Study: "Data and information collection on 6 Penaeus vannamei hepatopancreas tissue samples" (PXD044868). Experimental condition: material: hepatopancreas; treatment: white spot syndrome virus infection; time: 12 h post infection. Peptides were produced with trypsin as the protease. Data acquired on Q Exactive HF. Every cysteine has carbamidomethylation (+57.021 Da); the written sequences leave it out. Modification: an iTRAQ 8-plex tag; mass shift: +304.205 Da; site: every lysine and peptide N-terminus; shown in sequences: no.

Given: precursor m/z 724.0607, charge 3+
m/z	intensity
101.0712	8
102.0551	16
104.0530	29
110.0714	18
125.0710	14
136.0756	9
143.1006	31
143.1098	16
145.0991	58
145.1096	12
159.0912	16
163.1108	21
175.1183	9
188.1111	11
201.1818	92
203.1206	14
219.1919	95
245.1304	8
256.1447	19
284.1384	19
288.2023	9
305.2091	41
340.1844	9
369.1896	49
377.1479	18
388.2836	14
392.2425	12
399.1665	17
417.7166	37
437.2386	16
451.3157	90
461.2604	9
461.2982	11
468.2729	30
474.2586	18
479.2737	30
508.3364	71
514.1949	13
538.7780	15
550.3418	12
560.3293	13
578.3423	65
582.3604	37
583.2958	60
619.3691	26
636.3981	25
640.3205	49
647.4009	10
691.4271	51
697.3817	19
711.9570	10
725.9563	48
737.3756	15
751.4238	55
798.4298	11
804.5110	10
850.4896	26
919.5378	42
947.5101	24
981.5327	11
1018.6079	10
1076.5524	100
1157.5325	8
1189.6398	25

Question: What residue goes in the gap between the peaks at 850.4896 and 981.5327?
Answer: The gap equals 131.0431 and corresponds to methionine (M), which has a residue mass of 131.0405.

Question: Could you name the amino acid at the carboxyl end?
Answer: K, that is, lysine.

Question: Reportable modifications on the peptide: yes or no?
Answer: Yes, list deamidation on N2.

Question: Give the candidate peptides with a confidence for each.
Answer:
- YN(deam)GPPLEIMVDQGK	99%

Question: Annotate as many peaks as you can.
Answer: 451.3157 [y1]; 508.3364 [y2]; 636.3981 [y3]; 751.4238 [y4]; 850.4896 [y5]; 981.5327 [y6]; 468.2729 [b1]; 583.2958 [b2]; 640.3205 [b3]; 737.3756 [b4]; 947.5101 [b6]; 1076.5524 [b7]; 1189.6398 [b8]; 619.3691 [y3-NH3]; 340.1844 [PLE internal]; 437.2386 [PPLE internal]; 101.0712 [immonium Q]; 102.0551 [immonium E]; 104.0530 [immonium M]; 136.0756 [immonium Y]; 305.2091 [whole tag]